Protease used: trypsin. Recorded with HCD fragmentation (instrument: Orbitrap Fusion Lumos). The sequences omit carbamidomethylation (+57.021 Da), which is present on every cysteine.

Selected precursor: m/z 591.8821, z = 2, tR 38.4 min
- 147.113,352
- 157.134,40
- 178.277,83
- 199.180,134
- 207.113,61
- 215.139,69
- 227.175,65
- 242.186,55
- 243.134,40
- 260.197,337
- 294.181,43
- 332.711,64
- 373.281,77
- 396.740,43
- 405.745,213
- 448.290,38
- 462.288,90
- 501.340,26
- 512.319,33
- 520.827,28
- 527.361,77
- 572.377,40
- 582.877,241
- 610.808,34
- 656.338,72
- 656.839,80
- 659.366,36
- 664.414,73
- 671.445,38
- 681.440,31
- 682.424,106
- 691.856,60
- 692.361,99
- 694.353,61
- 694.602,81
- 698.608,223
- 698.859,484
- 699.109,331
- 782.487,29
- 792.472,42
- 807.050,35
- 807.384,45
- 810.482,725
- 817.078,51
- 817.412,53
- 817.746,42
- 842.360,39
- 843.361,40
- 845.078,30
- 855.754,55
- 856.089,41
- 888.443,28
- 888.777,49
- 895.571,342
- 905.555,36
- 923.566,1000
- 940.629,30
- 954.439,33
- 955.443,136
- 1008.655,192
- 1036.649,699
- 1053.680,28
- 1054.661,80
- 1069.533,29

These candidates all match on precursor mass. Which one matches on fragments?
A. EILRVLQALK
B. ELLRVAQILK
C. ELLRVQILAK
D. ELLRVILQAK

Final answer: B, ELLRVAQILK.

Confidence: almost certain, 99%
Interpreted peaks: b8 = 923.57; b7 = 810.48; b9 = 1036.65; y1 = 147.11; a8 = 895.57; y2 = 260.20; precursor-H2O++ = 582.88; b7++ = 405.75; a9 = 1008.66; int. LL-CO = 199.18; b6 = 682.42; b8++ = 462.29; y3 = 373.28; y9++ = 527.36; b6-H2O = 664.41; a2 = 215.14; int. LL = 227.18; b6-H2O++ = 332.71; y2-H2O = 242.19; b7-H2O++ = 396.74; b7-H2O = 792.47; b2 = 243.13; y5 = 572.38; y6 = 671.45; b8-H2O = 905.56; b4 = 512.32; y8 = 940.63; a7 = 782.49; y4 = 501.34